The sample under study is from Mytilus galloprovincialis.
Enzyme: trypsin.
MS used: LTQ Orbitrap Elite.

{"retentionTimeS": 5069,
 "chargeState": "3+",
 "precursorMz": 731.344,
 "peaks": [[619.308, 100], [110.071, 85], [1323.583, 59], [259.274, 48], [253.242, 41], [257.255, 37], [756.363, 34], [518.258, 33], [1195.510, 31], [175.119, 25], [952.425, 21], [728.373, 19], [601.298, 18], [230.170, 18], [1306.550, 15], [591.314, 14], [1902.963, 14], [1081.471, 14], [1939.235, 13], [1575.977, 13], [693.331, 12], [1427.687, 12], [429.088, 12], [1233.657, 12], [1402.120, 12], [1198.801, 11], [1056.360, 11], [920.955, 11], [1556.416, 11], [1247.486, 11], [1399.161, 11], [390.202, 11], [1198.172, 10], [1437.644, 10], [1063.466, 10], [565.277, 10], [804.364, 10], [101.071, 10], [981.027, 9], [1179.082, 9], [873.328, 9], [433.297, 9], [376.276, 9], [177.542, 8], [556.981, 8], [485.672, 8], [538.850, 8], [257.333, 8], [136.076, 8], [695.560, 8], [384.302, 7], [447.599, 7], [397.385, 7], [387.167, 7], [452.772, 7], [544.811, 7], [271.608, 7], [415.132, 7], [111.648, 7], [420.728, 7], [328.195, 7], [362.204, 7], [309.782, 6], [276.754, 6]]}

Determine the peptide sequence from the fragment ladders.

The 3+ precursor ion, m/z 731.344, has neutral mass 2191.010 Da.

y ladder as read from the C-terminus, with water plus a proton (19.018) as the base:
y1 175.119: +156.101 = R
y? 565.277: +390.158 = residues not identified by this step
y? 693.331: +128.054 = Q
y? 952.425: +259.094 = possibly C(+57.02) + V, or M + Q (order not shown)
y? 1081.471: +129.046 = E
y? 1195.510: +114.039 = N
y? 1323.583: +128.073 = Q
MH+ exceeds the last y ion by 868.43, corresponding to residues not identified by this step

b ions: N-terminus first, starting mass one proton (1.007):
b1 390.202: +389.195 = C(+57.02) with the terminal +229.16
b2 518.258: +128.056 = Q
b3 619.308: +101.050 = T
b4 756.363: +137.055 = H

Between the cleavages of b 756.363 and y 1323.583, by the precursor mass: 113.08 = L/I

So far the sequence reads [+229.1629]-C[+57.0215]QTHLQNE(259.094 Da)Q(390.158 Da)R, with masses in place of the unread parts. Read L as L or I.

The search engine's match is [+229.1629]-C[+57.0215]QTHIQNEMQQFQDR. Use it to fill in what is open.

MQ accounts for the 259.094 gap (calc. 259.099).
FQD accounts for the 390.158 gap (calc. 390.154).
Calculated mass 2191.010 Da; observed 2191.010 Da.

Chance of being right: 99%
Matched peaks: 101.071 = immonium Q | 110.071 = immonium H | 175.119 = y1+ | 230.170 = whole tag | 362.204 = a1+ | 390.202 = b1+ | 518.258 = b2+ | 565.277 = y4+ | 591.314 = a3+ | 601.298 = b3-H2O+ | 619.308 = b3+ | 693.331 = y5+ | 728.373 = a4+ | 756.363 = b4+ | 804.364 = y6-NH3+ | 952.425 = y7+ | 1063.466 = y8-H2O+ | 1081.471 = y8+ | 1195.510 = y9+ | 1306.550 = y10-NH3+ | 1323.583 = y10+